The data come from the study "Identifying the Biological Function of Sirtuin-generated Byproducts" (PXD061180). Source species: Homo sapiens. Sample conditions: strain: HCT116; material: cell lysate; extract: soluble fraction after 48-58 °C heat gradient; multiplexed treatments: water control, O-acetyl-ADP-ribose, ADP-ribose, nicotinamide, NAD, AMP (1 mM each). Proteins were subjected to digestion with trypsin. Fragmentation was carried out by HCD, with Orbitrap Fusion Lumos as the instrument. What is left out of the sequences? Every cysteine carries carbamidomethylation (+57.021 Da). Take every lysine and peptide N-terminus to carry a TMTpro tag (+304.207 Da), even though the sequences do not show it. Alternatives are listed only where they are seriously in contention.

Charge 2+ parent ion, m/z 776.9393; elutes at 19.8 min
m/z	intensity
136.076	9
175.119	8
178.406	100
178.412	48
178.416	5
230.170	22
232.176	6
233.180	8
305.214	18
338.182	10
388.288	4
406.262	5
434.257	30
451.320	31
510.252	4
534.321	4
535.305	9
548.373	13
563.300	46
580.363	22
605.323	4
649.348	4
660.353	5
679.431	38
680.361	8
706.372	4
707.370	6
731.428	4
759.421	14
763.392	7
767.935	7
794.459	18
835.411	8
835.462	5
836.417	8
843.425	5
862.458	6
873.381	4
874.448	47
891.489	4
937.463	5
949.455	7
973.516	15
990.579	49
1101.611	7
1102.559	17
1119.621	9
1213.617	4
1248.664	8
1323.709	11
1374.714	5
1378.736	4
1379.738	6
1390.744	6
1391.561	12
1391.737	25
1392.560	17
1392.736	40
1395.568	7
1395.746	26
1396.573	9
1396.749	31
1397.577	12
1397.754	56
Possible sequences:
1. EEPVDVEK (prob. 0.99)
PTMs: only the fixed ones
Monoisotopic mass: 1551.8641 Da
Cleavages seen: 7 of 7
Annotated peaks:
tag ion 305.21
a1 406.26
b1 434.26
y1 451.32
a2 535.31
b2 563.30
y2 580.36
b3 660.35
y3 679.43
a4 731.43
b4 759.42
precursor-18^2 767.94
y4 794.46
b5 874.45
b6 973.52
y6 990.58
y7-18 1101.61
b7 1102.56
y7 1119.62